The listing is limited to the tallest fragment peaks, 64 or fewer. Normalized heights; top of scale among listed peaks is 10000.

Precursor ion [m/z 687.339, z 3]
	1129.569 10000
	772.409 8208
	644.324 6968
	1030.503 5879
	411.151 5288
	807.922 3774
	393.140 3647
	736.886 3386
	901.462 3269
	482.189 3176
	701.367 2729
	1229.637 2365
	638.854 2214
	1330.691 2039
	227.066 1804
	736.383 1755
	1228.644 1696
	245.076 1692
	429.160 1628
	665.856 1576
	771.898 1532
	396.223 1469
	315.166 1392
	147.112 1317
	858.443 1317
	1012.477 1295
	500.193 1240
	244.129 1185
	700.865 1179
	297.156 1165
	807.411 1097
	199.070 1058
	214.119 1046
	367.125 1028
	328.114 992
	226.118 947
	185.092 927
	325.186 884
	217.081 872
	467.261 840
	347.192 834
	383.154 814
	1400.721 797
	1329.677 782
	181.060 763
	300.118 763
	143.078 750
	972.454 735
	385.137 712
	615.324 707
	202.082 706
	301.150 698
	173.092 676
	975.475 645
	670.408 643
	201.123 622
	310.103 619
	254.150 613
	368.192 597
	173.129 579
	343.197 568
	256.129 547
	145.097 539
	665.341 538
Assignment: EDTTAAAATVVEEKPAEAEK - confident
Molecular formula: C86H142N22O36
Calculated monoisotopic mass: 2058.9957 Da
Backbone bonds with an ion: 14 of 19
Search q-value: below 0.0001
Protein match: Calpain catalytic domain-containing protein (SMACR_04079, A0A8S8ZMG9)
Location: 779-798
Species: Sordaria macrospora
Order not shown by the fragments: E1-D2, P15-E17, A18-E19
Annotation:
145.10	internal TA-CO
147.11	y1
173.09	internal TA
173.13	internal TV-CO
201.12	internal TV
214.12	internal AAA
217.08	a2
226.12	internal TAA-H2O
227.07	b2-H2O
244.13	internal TAA
245.08	b2
315.17	internal TAAA
328.11	b3-H2O
343.20	internal AATV
347.19	y3
429.16	b4-H2O
500.19	b5-H2O
644.32	y6
665.34	y12++
700.87	y13++
736.38	y14++
771.90	y15++
772.41	y7
807.41	y16++
901.46	y8
1030.50	b11
1129.57	y10
1228.64	y11
1229.64	y11 M+1
1329.68	y12
1400.72	y13

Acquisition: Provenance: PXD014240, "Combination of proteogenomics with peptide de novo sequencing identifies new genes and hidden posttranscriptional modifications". The specimen is from Sordaria macrospora. Proteins were digested with trypsin.